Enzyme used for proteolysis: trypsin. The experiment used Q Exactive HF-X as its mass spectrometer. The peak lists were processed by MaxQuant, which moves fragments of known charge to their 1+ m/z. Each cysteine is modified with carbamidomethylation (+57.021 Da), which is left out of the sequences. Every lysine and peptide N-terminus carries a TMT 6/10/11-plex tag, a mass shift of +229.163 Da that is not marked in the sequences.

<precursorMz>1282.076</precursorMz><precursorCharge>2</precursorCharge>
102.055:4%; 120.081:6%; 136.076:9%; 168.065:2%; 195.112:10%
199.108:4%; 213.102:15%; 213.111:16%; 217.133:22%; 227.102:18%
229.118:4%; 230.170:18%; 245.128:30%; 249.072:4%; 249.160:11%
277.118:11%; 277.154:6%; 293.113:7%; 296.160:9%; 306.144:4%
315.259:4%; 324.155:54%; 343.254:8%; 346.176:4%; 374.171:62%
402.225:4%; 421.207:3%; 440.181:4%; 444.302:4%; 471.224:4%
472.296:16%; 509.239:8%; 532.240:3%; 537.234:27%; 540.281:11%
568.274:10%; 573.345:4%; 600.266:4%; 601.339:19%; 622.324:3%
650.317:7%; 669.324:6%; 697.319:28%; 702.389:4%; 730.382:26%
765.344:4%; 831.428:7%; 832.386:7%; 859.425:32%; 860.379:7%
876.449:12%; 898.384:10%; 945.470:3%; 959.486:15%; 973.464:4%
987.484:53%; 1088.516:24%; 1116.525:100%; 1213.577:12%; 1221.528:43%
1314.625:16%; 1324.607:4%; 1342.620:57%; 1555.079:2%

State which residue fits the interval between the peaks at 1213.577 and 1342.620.
Measured gap 129.043 versus residue mass 129.043: a match to glutamate (E).

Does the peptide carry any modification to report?
Negative.

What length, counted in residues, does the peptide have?
Peptide length = 19 residues.

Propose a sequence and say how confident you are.
IEEEEQEPEPPEPFEYIDD (99%)

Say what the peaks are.
1116.525 → b7
374.171 → int EPF
1342.620 → b9
324.155 → int PEP
987.484 → b6
1221.528 → y10
859.425 → b5
245.128 → int PF
697.319 → int PPEPFE
537.234 → int PFEY
730.382 → b4
217.133 → int PF-CO
601.339 → b3
230.170 → tag ion
227.102 → int EP
472.296 → b2
1314.625 → a9
959.486 → a6
1213.577 → b8
249.160 → int YI-CO
277.118 → int FE
568.274 → int PPEPF
898.384 → y7
195.112 → int PP
136.076 → Imm-Y
343.254 → b1
831.428 → a5
293.113 → int EY
650.317 → int PFEYI
277.154 → int YI
120.081 → Imm-F
765.344 → int PFEYID
440.181 → int FEY
249.072 → y2
199.108 → int EP-CO
702.389 → a4
102.055 → Imm-E
573.345 → a3
315.259 → a1
444.302 → a2
471.224 → int PEPF
600.266 → int PEPFE
1324.607 → b9-H2O
229.118 → int ID
306.144 → int PEP-H2O
421.207 → int PEPP

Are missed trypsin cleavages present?
None were missed.

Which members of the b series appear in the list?
b1, b2, b3, b4, b5, b6, b7, b8 and b9.

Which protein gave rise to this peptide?
26S proteasome non-ATPase regulatory subunit 1 (PSMD1, Q99460), residues 935 to 953.

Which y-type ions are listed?
y2, y7 and y10.